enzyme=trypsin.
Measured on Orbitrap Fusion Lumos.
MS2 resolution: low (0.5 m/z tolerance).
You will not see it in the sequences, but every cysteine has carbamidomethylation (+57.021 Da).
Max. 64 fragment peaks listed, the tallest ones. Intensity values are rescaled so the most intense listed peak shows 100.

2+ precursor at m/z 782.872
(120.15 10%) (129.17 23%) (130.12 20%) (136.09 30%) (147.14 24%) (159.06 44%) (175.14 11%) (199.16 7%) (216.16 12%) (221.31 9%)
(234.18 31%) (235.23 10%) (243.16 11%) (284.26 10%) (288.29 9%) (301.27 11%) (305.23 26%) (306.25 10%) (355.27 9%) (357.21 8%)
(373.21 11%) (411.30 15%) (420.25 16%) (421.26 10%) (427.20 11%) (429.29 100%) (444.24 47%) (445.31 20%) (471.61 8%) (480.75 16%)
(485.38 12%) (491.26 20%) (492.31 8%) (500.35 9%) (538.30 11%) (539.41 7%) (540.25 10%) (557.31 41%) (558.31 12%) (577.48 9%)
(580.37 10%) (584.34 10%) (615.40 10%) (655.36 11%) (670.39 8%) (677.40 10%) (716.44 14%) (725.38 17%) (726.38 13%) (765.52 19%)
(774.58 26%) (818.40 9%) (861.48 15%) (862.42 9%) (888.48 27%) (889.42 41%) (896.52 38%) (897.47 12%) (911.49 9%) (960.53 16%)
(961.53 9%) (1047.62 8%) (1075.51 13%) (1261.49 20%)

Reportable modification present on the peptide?
No, none to report.

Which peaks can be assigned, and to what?
| m/z | ion |
|---|---|
| 129.17 | a1 or y1-18 |
| 136.09 | immonium Y |
| 147.14 | y1 |
| 159.06 | immonium W |
| 216.16 | y2-18 |
| 234.18 | y2 |
| 301.27 | a3 |
| 305.23 | y3 |
| 420.25 | y4 |
| 427.20 | b4-17 |
| 444.24 | b4 |
| 491.26 | y5 |
| 492.31 | y5 isotope |
| 540.25 | b5-17 |
| 557.31 | b5 |
| 558.31 | b5 isotope |
| 677.40 | y6 |
| 725.38 | b7 |
| 888.48 | b8 |
| 911.49 | y8 |

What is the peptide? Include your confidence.
1. RDGDLPAYWADASK (prob. 99%)

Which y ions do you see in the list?
y1, y2, y3, y4, y5, y6 and y8.